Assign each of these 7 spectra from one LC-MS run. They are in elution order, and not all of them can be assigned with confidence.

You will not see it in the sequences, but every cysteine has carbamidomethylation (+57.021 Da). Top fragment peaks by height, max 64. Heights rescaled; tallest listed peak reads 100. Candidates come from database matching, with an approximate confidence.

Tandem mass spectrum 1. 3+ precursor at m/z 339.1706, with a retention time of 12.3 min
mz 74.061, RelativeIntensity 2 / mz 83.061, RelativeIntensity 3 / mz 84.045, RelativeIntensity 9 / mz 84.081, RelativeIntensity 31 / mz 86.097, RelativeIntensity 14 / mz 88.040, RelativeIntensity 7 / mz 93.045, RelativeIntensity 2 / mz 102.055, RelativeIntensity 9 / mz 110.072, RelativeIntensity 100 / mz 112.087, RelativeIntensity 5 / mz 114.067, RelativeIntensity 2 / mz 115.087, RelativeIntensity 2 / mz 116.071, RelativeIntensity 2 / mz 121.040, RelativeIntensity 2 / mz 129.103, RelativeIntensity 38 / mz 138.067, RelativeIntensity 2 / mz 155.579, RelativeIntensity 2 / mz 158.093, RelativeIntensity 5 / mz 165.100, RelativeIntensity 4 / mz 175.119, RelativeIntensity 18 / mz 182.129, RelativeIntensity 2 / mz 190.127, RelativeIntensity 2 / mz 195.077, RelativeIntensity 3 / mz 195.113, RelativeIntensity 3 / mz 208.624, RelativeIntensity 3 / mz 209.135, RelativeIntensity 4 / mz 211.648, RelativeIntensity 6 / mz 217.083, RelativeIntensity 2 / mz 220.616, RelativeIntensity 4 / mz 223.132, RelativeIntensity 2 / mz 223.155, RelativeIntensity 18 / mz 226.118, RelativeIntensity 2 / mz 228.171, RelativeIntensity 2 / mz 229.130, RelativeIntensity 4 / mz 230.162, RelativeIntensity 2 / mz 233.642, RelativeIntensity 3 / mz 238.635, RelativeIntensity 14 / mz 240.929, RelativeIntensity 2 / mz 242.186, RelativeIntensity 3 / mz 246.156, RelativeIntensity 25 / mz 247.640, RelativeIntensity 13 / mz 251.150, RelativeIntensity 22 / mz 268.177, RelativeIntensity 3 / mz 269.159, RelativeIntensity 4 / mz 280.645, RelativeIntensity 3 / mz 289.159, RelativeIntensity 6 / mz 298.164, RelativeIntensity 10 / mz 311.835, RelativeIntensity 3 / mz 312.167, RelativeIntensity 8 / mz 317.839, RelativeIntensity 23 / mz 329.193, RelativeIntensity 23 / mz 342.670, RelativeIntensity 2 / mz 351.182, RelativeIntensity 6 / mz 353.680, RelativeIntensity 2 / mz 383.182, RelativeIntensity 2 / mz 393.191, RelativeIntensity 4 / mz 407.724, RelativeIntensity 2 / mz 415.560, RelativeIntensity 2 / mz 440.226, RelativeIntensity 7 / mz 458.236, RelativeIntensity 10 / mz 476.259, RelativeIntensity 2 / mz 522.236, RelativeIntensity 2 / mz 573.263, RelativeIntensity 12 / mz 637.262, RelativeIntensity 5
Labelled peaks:
y1: 175.119
y2: 246.156
y3: 393.191
y4: 522.236
y5: 637.262
y6++: 383.182
b2: 251.150
b3++: 190.127
b4++: 247.640
y1-NH3: 158.093
y2-NH3: 229.130
y3-CH4SO: 329.193
y4-CH4SO: 458.236
y5-CH4SO: 573.263
y6-CH4SO++: 351.182
b4-H2O: 476.259
b4-H2O++: 238.635
a2: 223.155
precursor-CH4SO+++: 317.839
internal LK: 242.186
imm(E-H2O): 84.045
imm(K-NH3): 84.081
imm(L/I): 86.097
imm(D): 88.040
imm(E): 102.055
imm(H): 110.072
imm(R-NH3): 112.087
Candidates, best first:
1) HLKDEM[+15.9949]AR: 99%
Monoisotopic mass: 1014.4917 Da
Error: -1.7 ppm
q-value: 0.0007

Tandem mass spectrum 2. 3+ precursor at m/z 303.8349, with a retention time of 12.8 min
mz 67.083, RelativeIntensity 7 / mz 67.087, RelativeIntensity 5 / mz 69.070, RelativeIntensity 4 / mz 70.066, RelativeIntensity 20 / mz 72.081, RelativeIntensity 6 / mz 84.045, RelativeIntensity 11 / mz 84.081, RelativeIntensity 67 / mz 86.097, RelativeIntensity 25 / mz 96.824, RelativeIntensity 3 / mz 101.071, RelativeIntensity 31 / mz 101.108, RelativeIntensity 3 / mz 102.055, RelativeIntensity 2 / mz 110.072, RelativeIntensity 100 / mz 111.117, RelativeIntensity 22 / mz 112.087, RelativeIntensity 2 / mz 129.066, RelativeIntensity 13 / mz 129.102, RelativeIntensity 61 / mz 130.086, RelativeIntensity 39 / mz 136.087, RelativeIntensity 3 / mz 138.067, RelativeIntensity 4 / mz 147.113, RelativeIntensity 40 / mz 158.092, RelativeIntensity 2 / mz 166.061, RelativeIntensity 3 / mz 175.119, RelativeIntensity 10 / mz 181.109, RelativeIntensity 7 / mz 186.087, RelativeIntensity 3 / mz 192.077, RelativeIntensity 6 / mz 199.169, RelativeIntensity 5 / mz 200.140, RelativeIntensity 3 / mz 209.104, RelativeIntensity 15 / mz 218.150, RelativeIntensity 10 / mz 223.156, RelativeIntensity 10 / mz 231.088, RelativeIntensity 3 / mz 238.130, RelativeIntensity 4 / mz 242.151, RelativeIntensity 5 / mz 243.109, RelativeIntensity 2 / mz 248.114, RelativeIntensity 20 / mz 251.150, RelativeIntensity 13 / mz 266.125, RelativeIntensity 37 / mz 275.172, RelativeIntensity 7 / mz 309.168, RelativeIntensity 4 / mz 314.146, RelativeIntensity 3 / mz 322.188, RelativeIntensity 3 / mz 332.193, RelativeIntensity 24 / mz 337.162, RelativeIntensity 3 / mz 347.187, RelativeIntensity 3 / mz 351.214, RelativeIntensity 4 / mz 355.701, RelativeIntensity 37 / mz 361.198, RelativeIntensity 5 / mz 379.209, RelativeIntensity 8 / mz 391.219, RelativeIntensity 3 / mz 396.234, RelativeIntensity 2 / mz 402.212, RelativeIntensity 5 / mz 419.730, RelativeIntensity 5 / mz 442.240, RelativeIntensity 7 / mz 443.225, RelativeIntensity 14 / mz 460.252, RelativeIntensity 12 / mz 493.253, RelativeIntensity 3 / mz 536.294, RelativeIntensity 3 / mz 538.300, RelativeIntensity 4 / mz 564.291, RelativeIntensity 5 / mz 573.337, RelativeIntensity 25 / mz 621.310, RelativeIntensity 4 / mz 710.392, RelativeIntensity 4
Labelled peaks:
y1: 147.113
y2: 218.150
y3: 275.172
y4: 332.193
y5: 460.252
y6: 573.337
y7: 710.392
y7++: 355.701
y8++: 391.219
y9++: 419.730
b2: 129.066
b4: 337.162
y1-H2O: 129.102
y1-NH3: 130.086
y2-H2O: 200.140
y5-NH3: 443.225
y7-NH3++: 347.187
a2: 101.071
a4: 309.168
internal QG-CO: 158.092
internal AH-CO: 181.109
internal QG: 186.087
internal AH: 209.104
internal HL-CO: 223.156
internal LQ: 242.151
internal QGG: 243.109
internal HL: 251.150
internal GAH: 266.125
internal QGGA: 314.146
internal AHL: 322.188
internal HLQ: 379.209
imm(Q-NH3): 84.045
imm(K-NH3): 84.081
imm(L/I): 86.097
imm(K): 101.108
imm(H): 110.072
Candidates, best first:
1) AGAHLQGGAK: 99%
Monoisotopic mass: 908.4828 Da
Error: +0.1 ppm
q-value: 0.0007

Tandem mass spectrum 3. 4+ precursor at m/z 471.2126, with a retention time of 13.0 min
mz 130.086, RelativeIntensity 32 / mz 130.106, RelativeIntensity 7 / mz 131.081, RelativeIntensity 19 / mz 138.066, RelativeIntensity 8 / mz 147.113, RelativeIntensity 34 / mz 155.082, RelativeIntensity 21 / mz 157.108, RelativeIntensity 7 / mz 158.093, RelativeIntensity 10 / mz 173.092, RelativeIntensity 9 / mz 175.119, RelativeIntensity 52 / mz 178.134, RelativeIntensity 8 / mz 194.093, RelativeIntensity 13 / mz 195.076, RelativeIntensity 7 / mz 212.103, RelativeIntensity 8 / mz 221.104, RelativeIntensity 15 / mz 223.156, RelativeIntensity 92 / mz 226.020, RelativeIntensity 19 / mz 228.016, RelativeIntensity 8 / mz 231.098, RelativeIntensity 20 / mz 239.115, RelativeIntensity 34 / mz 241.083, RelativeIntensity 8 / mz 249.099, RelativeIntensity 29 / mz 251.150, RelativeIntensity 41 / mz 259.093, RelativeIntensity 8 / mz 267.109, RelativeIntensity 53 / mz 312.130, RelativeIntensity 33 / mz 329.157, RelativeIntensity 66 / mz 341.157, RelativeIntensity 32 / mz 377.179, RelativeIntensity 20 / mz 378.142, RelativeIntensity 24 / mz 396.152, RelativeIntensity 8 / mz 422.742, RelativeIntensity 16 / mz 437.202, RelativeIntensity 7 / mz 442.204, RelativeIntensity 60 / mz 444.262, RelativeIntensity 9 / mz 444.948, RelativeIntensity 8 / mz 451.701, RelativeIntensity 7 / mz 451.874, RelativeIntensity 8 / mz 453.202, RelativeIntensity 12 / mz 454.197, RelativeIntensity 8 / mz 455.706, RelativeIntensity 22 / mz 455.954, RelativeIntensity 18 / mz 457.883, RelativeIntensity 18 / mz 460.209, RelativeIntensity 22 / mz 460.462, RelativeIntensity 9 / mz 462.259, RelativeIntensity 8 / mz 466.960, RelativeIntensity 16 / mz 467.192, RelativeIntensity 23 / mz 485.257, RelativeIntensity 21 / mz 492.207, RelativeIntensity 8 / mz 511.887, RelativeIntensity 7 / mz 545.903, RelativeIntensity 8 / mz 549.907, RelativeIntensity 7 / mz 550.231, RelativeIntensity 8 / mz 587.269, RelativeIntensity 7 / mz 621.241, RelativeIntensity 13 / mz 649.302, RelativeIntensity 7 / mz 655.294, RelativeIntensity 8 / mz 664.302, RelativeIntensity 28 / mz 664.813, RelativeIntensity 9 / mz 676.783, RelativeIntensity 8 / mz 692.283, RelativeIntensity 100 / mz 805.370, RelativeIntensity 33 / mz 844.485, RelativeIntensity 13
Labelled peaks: -
Candidates, best first: no reliable match

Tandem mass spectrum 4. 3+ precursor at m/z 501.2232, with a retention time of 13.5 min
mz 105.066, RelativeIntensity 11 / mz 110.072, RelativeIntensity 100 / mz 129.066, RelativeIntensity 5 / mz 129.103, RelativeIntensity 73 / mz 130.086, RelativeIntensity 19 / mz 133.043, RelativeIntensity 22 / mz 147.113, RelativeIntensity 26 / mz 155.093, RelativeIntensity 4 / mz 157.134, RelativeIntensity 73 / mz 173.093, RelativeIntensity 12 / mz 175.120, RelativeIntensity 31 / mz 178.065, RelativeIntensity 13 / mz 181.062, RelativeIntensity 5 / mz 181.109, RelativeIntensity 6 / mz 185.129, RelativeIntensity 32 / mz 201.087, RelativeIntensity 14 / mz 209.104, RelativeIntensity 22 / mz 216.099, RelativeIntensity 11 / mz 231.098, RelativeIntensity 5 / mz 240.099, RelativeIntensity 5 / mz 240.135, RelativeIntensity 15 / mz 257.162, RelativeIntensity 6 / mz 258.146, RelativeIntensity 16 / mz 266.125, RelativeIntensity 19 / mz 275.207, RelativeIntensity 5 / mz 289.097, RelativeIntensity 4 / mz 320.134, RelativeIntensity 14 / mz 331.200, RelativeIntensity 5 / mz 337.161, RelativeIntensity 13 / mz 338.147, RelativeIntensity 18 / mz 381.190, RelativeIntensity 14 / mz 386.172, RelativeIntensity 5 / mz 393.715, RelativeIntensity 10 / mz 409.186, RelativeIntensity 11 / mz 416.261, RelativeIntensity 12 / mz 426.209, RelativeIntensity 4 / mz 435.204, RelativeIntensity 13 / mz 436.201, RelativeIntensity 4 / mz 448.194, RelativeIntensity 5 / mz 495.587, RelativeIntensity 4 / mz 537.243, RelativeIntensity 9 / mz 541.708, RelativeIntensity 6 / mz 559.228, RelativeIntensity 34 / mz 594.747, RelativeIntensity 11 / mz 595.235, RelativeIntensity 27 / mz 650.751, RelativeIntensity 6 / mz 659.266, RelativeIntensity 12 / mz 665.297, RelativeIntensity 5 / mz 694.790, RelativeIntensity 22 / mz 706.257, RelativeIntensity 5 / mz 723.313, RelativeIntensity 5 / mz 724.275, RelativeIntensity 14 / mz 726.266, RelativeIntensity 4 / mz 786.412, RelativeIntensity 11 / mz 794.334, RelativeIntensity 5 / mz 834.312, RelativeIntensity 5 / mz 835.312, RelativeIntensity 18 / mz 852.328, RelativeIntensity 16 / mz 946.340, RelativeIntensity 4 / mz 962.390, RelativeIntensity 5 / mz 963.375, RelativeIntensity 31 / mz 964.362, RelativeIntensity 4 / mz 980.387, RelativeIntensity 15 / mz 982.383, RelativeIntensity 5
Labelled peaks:
y1: 147.113
y3: 435.204
y4: 595.235
y5: 724.275
y6: 852.328
y7: 980.387
y8++: 559.228
y9++: 594.747
y10++: 659.266
y11++: 694.790
b2: 185.129
y1-H2O: 129.103
y1-NH3: 130.086
y2-H2O: 257.162
y2-NH3: 258.146
y5-H2O: 706.257
y6-H2O: 834.312
y6-NH3: 835.312
y7-H2O: 962.390
y7-NH3: 963.375
y10-NH3++: 650.751
b7-NH3++: 381.190
a2: 157.134
internal AE-CO: 173.093
internal AH-CO: 181.109
internal AE: 201.087
internal AH: 209.104
internal HQ: 266.125
internal CQ: 289.097
internal EAH-H2O: 320.134
internal AHQ: 337.161
internal EAH: 338.147
internal AEAH: 409.186
imm(H): 110.072
imm(C(cam)): 133.043
Candidates, best first:
1) LAEAHQQECCQK: 99%
Monoisotopic mass: 1500.6449 Da
Error: +1.9 ppm
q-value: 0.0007

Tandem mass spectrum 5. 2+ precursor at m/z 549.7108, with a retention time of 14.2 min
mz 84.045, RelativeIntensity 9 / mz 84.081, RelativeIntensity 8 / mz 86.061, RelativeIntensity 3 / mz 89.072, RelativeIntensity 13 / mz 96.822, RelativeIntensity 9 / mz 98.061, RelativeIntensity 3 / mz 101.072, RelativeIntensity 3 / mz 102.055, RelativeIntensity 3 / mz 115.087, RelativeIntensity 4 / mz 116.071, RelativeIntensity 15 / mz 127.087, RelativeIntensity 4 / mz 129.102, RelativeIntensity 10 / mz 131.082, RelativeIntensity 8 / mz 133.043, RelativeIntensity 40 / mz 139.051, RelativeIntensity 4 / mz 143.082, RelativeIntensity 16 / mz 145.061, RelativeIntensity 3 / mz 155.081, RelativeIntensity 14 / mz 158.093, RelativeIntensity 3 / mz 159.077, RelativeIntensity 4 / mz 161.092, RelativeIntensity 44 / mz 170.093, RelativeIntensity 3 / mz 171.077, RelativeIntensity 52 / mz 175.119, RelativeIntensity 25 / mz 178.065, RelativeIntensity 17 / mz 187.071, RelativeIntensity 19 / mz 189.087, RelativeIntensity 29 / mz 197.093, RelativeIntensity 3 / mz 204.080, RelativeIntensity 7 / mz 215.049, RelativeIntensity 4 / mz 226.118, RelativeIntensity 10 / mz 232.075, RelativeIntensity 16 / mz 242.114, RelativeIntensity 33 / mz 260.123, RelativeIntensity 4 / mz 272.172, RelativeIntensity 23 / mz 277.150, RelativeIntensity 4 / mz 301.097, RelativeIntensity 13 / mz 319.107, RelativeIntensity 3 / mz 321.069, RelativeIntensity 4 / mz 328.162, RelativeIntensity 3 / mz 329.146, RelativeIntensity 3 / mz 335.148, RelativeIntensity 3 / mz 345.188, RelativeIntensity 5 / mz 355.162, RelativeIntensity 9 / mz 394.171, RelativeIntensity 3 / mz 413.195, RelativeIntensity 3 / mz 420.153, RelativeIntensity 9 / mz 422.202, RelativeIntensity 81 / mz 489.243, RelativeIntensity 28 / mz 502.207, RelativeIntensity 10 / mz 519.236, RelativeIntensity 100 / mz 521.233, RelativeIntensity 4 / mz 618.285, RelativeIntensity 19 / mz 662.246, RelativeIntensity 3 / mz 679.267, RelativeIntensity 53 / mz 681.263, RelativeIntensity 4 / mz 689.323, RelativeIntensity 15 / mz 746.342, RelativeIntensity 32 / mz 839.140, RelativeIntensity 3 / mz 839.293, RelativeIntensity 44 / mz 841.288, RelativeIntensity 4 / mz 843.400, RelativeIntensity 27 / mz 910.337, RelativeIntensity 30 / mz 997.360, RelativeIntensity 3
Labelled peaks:
y1: 175.119
y2: 335.148
y4: 519.236
y5: 679.267
y6: 839.293
y7: 910.337
y8: 997.360
b2: 189.087
b3: 260.123
b4: 420.153
y1-NH3: 158.093
y4-NH3: 502.207
y5-NH3: 662.246
b2-H2O: 171.077
b3-H2O: 242.114
a2: 161.092
internal SA-CO: 131.082
internal SA: 159.077
internal AC-CO: 204.080
internal AC: 232.075
internal SAC-H2O: 301.097
internal SAC: 319.107
internal CC: 321.069
imm(C(cam)): 133.043
Candidates, best first:
1) TSACCPSCR: 99%
Monoisotopic mass: 1097.4052 Da
Error: +1.6 ppm
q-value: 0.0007

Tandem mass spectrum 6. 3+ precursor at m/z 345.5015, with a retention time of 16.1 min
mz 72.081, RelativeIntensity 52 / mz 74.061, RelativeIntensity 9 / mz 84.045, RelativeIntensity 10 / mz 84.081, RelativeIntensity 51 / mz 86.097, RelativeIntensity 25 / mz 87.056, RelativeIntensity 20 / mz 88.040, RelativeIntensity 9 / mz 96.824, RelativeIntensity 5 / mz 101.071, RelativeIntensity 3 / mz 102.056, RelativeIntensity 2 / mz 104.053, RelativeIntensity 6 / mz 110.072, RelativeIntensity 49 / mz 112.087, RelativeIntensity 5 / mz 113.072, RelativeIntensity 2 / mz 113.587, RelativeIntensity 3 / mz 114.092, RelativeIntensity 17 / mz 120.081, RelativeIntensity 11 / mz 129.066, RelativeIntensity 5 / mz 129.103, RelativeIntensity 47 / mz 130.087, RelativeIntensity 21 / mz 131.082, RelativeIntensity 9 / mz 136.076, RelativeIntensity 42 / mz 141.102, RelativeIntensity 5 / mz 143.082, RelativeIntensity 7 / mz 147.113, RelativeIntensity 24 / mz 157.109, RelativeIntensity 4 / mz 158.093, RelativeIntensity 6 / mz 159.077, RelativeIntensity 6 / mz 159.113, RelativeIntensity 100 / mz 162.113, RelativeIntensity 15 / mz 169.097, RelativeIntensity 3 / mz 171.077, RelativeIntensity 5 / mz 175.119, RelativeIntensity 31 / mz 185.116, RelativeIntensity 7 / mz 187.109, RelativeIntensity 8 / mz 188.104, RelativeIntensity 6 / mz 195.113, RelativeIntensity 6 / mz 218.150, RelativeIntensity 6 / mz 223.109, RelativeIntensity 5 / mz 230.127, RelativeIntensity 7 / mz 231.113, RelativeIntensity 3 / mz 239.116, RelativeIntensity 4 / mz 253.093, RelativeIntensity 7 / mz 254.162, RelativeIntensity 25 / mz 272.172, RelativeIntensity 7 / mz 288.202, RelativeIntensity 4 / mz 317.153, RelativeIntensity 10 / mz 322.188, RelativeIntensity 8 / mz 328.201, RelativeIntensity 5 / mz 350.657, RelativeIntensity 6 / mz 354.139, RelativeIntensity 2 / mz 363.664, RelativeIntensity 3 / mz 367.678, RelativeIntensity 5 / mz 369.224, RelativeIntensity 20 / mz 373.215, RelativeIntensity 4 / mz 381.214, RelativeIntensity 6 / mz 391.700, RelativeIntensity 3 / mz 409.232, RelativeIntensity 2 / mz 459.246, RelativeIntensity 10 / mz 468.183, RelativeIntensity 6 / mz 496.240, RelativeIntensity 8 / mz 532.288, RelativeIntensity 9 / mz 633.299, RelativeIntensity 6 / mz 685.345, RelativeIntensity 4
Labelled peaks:
y1: 147.113
y1++: 74.061
y2: 218.150
y3: 381.214
y4: 496.240
y5: 633.299
y5++: 317.153
y6++: 367.678
b2: 187.109
y1-H2O: 129.103
y1-NH3: 130.087
b2-H2O: 169.097
a2: 159.113
internal TH: 239.116
internal HD: 253.093
internal THD: 354.139
internal NTHD: 468.183
imm(V): 72.081
imm(K-NH3): 84.081
imm(N): 87.056
imm(D): 88.040
imm(H): 110.072
imm(Y): 136.076
Candidates, best first:
1) SVNTHDYAK: 99%
Monoisotopic mass: 1033.4829 Da
Error: -0.2 ppm
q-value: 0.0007

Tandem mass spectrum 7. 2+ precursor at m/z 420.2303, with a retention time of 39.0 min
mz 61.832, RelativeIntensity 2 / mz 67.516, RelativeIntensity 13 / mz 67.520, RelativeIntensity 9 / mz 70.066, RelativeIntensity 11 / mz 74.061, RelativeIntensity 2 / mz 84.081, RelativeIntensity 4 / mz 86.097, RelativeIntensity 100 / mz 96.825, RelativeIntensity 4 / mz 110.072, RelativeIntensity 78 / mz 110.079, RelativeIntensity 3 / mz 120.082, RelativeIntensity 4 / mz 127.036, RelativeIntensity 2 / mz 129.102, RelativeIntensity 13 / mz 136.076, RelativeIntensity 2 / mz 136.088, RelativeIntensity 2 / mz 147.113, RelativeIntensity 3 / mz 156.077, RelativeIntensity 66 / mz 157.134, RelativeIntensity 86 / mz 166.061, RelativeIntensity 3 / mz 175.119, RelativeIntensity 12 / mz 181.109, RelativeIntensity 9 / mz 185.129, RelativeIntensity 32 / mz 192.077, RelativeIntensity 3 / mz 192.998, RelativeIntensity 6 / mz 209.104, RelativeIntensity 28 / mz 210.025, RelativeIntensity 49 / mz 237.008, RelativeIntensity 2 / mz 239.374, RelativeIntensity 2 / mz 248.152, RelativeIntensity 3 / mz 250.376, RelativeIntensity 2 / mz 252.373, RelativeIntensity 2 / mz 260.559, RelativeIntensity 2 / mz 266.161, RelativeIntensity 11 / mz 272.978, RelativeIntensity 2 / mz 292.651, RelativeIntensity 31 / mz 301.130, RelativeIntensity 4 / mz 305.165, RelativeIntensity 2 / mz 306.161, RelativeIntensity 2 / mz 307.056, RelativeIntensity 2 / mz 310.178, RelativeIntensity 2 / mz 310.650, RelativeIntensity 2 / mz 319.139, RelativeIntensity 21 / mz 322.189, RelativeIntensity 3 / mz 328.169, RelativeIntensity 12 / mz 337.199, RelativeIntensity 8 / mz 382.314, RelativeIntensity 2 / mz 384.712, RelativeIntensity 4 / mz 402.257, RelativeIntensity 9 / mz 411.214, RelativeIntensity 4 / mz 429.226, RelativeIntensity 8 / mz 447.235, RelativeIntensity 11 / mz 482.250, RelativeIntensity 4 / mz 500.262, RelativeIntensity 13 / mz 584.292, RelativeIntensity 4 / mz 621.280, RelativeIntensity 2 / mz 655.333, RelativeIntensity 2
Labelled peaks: -
Candidates, best first: unidentified

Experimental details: Material from Homo sapiens was analysed. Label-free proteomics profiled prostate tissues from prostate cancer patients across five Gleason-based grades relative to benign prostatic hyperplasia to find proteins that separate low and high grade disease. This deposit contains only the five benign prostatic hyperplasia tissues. The sample: material: prostate tissue; clinical group: benign prostatic hyperplasia. Digested with trypsin. Acquired on Q Exactive with HCD.